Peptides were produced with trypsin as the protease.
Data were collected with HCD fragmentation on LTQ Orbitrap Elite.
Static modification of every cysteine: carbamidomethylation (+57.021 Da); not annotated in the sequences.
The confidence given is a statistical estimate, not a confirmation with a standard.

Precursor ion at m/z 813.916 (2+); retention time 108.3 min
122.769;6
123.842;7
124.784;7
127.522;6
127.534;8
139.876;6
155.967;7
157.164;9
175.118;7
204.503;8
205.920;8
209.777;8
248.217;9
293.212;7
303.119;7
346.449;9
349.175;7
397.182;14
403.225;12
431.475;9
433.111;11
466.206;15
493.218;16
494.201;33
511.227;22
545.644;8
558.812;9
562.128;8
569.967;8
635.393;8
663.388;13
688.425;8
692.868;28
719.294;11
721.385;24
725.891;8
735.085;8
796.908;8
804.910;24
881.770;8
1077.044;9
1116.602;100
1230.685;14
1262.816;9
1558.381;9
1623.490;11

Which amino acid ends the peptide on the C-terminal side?
The residue is arginine (R).

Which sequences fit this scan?
GGAGPGNPQDIFIK[Succinyl]R
Probability correct: 90%

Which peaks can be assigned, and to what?
1116.602 → y_8
494.201 → b_7-NH3
692.868 → y_11^2
721.385 → y_12^2
804.910 → precursor-H2O^2
511.227 → b_7
493.218 → b_7-H2O
397.182 → b_6
663.388 → y_4
403.225 → y_2
558.812 → y_8^2
175.118 → y_1

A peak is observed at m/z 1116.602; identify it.
m/z 1116.602 is labelled y_8, which refers to the last 8 residues (PQDIFIKR), charge 1+.

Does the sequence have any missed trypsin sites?
None present.